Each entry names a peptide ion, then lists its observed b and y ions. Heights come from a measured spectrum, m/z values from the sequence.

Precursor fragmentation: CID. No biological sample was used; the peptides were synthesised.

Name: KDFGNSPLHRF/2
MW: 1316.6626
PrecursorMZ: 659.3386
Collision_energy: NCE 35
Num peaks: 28
244.129 12 b2
322.187 32 y2
335.195 2 y5++
373.677 7 b7++
378.711 2 y6++
391.198 8 b3
430.219 3 b8++
435.733 4 y7++
448.219 5 b4
459.246 35 y3
464.243 15 y8++
498.749 4 b9++
537.778 100 y9++
562.262 10 b5
572.330 10 y4
576.799 65 b10++
595.291 65 y10++
649.294 15 b6
669.383 93 y5
746.347 1 b7
756.415 55 y6
859.431 14 b8
870.458 24 y7
927.480 49 y8
996.490 25 b9
1074.548 73 y9
1152.591 1 b10
1189.575 41 y10

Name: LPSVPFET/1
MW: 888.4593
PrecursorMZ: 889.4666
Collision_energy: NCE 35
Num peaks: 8
396.177 1 y3
397.245 8 b4
493.229 100 y4
494.297 5 b5
592.298 8 y5
641.366 5 b6
770.408 19 b7
776.383 11 y7

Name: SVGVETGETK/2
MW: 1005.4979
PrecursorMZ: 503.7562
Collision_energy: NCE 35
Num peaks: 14
187.108 18 b2
244.129 5 b3
248.160 3 y2
343.198 12 b4
410.706 4 y8++
434.225 4 y4
460.240 2 y9++
472.240 3 b5
535.272 7 y5
573.288 1 b6
664.315 36 y6
759.352 3 b8
763.383 4 y7
820.405 100 y8